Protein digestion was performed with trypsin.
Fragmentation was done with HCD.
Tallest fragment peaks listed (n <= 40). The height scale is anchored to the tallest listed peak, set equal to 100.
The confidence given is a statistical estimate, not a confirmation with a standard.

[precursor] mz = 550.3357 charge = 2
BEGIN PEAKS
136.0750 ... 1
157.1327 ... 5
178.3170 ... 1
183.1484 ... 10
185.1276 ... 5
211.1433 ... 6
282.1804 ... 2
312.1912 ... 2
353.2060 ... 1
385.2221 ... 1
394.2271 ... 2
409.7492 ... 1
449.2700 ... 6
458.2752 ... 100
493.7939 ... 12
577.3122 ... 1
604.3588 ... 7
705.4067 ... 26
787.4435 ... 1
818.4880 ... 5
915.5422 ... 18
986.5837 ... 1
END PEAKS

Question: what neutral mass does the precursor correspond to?
1098.657 Da, calculated as (m/z − 1.00728) × 2.

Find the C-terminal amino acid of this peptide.
K = lysine.

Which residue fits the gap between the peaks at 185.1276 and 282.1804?
Observed 97.0528, residue mass 97.0528, matched to proline (P).

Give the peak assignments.
- a(2)+, 157.13
- int. PI-CO, 183.15
- b(2)+, 185.13
- int. PI, 211.14
- b(3)+, 282.18
- int. PIT, 312.19
- y(6)++, 353.21
- y(7)++, 409.75
- y(8)-H2O++, 449.27
- y(8)++, 458.28
- y(9)++, 493.79
- y(5)+, 604.36
- y(6)+, 705.41
- y(7)+, 818.49
- y(8)+, 915.54
- y(9)+, 986.58

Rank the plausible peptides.
1. IAPITGMLRK (confidence 99%)

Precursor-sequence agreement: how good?
With a calculated m/z of 550.3364, the error comes to -1.4 ppm.